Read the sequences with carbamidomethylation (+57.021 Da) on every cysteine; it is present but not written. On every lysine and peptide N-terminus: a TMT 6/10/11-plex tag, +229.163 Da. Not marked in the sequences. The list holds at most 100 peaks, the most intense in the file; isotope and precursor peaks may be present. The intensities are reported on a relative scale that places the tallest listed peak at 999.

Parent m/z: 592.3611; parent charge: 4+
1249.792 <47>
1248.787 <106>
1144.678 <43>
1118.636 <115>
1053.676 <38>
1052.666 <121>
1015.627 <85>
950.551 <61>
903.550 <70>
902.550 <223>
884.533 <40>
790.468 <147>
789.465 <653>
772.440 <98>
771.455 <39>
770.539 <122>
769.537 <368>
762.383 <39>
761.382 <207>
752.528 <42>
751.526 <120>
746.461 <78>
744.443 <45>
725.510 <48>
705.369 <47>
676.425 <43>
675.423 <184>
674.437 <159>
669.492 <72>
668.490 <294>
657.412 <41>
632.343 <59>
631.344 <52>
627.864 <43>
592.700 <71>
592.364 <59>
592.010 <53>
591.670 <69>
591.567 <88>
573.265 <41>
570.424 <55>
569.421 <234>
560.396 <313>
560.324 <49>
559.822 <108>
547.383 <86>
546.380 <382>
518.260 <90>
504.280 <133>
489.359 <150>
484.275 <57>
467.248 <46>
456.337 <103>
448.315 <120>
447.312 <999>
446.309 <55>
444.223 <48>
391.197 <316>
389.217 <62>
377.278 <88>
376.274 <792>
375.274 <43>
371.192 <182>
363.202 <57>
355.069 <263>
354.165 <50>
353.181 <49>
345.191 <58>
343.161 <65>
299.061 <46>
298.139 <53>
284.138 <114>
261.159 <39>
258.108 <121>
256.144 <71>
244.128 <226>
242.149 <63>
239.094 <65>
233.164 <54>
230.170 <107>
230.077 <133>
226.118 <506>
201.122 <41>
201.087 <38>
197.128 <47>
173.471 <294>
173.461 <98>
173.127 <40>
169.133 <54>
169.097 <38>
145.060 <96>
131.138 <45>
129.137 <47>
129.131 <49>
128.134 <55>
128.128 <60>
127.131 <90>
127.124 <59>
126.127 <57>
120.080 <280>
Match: LLLVTPWPVPAGFAEGLK (confident, 99%)
Chemical formula: C110[13C]8H186N22[15N]2O26
Intensity explained: 46%
Species: Chaetomium thermophilum
Residues whose order the peaks leave open: L1-L2, P6-W7, P8-V9, P10-A11, G12-F13
Ions assigned: imm(F) = 120.080 | reporter = 126.127 | reporter = 127.124 | reporter = 127.131 | reporter = 128.128 | reporter = 128.134 | reporter = 129.131 | reporter = 129.137 | reporter = 131.138 | int. PAG = 226.118 | cleaved tag = 230.170 | int. AEG = 258.108 | int. AEGL = 371.192 | y1 = 376.274 | y1 13C = 377.278 | int. PAGFA = 444.223 | b2 = 456.337 | y2 = 489.359 | y3 = 546.380 | y3 13C = 547.383 | y9++ = 559.822 | y9++ 13C = 560.324 | b3 = 569.421 | b3 13C = 570.424 | int. PAGFAE = 573.265 | precursor++++ = 592.364 | y4-H2O = 657.412 | b4 = 668.490 | b4 13C = 669.492 | y4 = 675.423 | y4 13C = 676.425 | y5 = 746.461 | b5-H2O = 751.526 | b5-H2O 13C = 752.528 | b5 = 769.537 | b5 13C = 770.539 | y7 = 950.551 | b7 = 1052.666 | b7 13C = 1053.676 | y9 = 1118.636 | b9 = 1248.787 | b9 13C = 1249.792

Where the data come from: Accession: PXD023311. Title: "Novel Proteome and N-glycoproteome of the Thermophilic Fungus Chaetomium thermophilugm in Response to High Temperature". Sample: Thermochaetoides thermophila. Sample details: strain: CGMCC 3.17990; material: mycelium; medium: CCM medium; time: 3 days growth; temperature: 30, 50 and 55 °C mixed in one TMT set; fraction: 16. Proteins were cut into peptides with trypsin. MS instrument: Q Exactive Plus | fragmentation: HCD.